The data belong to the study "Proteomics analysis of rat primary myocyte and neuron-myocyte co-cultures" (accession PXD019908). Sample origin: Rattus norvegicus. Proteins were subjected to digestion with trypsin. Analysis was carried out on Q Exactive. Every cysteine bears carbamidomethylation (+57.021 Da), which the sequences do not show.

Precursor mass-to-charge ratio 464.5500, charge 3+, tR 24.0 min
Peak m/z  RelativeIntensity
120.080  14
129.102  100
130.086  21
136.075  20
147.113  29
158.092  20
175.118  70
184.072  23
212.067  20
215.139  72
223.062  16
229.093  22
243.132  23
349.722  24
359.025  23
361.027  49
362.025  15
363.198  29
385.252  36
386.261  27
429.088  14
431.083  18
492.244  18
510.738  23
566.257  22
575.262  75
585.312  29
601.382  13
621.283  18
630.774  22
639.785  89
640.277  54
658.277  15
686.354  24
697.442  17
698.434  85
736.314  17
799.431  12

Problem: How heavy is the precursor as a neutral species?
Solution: From (m/z − 1.00728) × 3 we get 1390.628 Da.

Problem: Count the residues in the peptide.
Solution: 11 residues long.

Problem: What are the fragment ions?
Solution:
ion	m/z
y1-NH3	158.092
y1	175.118
a2	215.139
b2	243.132
y3	363.198
y4	492.244
y8^2	510.738
y9-H2O^2	566.257
y9^2	575.262
y5	621.283
y10-H2O^2	630.774
y10^2	639.785
y6	736.314

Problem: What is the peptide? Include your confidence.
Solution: LEEQRDEETSR
Match probability: 99%

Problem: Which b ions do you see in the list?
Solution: b2.

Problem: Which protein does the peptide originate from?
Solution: Unconventional myosin-XVIIIa (Myo18a, D3ZFD0), residues 1170 to 1180.

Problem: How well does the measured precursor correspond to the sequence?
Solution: The m/z calculates to 464.5514, so the error is -3.1 ppm.